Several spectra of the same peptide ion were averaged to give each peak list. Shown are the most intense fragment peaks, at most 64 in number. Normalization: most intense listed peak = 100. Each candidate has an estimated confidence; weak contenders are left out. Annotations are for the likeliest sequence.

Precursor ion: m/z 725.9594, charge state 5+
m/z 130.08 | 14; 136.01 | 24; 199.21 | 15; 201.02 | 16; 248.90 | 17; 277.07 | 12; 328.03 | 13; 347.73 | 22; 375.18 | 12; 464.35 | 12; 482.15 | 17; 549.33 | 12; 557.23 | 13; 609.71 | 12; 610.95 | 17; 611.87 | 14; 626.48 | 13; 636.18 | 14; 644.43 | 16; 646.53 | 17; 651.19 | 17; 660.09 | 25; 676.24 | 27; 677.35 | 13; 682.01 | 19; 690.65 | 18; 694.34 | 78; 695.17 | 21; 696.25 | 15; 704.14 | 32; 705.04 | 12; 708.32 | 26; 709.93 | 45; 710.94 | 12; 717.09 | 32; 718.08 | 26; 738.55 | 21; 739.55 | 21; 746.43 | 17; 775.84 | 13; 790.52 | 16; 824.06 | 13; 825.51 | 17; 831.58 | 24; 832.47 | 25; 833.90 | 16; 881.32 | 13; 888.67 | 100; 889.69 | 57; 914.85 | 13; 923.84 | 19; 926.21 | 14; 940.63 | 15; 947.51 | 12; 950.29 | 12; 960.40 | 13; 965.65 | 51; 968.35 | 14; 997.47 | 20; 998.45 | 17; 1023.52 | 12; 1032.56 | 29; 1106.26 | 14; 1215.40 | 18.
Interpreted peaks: {"y4": 482.15, "y6": 694.34, "y6++": 347.73, "y7": 825.51, "y9": 997.47, "y11": 1215.40, "y13++": 708.32, "y18++": 926.21, "b11++": 610.95, "b13++": 709.93, "b14++": 738.55, "b15++": 831.58, "b16++": 888.67, "b18++": 965.65, "y1-NH3": 130.08, "a2 or b4++": 199.21, "Y immonium": 136.01, "y6 13C": 695.17, "y9 13C": 998.45}
ID: IIAVGHQHHLNVVGWNPGPALSISMGDMPDDGYK - secure
Mods: none
Chemical formula: C161H245N45O47S2
Theoretical neutral mass: 3624.7606 Da
Order not shown by the fragments: I1-N11, P17-G18, P19-L21, S22-I23, S24-M25, G26-D27, P29-D30, D31-K34

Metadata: Species: Escherichia coli. Fragmentation technique: HCD. The fragment scans are low resolution (about ±0.5 m/z).